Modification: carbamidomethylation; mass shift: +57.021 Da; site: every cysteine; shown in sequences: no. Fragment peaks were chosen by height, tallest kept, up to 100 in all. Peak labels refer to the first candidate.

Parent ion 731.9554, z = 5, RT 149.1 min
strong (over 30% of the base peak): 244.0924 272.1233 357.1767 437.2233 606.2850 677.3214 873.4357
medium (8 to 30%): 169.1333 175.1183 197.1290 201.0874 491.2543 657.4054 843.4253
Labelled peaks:
169.1333  PV-CO internal
175.1183  y1
197.1290  PV internal
201.0874  AE internal
244.0924  b2
272.1233  AAE internal
357.1767  b3
437.2233  y9^2
491.2543  y5
606.2850  y6
677.3214  y7
873.4357  y9
Proposed sequence: DQLAAGEGDAAALAAELSEIAAEVETASGAPVADSAASR (confidence 60%)
Neutral mass: 3654.741 Da

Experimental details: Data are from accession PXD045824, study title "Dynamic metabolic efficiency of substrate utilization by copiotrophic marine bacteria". Species listed for the study: Alteromonas macleodii and Ruegeria pomeroyi DSS-3. Enzymatic digestion was performed using trypsin. Run on Orbitrap Fusion.